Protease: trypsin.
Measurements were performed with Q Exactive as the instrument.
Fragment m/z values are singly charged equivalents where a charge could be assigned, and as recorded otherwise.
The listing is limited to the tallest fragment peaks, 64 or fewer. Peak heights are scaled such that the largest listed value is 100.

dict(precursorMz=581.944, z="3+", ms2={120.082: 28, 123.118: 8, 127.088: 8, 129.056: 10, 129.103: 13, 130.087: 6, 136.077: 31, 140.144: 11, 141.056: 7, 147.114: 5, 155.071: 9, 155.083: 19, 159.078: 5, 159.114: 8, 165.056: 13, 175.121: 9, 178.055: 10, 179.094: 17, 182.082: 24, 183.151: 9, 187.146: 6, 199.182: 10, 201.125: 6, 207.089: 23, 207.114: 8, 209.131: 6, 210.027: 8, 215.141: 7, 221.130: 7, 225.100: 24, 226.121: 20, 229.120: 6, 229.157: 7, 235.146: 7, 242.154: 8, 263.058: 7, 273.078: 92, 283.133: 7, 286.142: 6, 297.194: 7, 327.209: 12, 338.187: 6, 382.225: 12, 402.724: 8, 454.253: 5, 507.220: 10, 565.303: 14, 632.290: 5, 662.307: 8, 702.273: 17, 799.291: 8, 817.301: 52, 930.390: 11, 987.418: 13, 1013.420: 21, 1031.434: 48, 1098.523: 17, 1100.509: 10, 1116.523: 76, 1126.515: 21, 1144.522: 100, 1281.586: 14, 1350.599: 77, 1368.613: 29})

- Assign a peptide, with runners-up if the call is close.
  EDREGDDLTLHSFLP, probability 0.99

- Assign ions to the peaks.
  1144.522 [b10] | 1350.599 [b12-H2O] | 1116.523 [a10] | 817.301 [b7] | 1031.434 [b9] | 1368.613 [b12] | 120.082 [F immonium] | 225.100 [HS internal] | 207.089 [HS-H2O internal] | 1126.515 [b10-H2O] | 1013.420 [b9-H2O] | 702.273 [b6] | 1281.586 [b11] | 930.390 [b8] | 507.220 [b9-H2O 2+] | 799.291 [b7-H2O] | 215.141 [LT internal] | 229.157 [y2] | 201.125 [DL-CO internal] | 338.187 [LHS internal] | 229.120 [DL internal] | 187.146 [LT-CO internal] | 632.290 [b11-H2O 2+]

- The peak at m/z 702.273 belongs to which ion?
  The ion b6 gives the peak at m/z 702.273; it corresponds to the first 6 residues (EDREGD), charge 1+.

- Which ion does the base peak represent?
  Ion: b10. m/z: 1144.522. Corresponds to the first 10 residues (EDREGDDLTL), charge 1+.

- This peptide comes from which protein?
  P-selectin glycoprotein ligand 1 (SELPLG, Q14242), residues 398 to 412.

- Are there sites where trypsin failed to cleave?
  Total missed: 1 (after R3).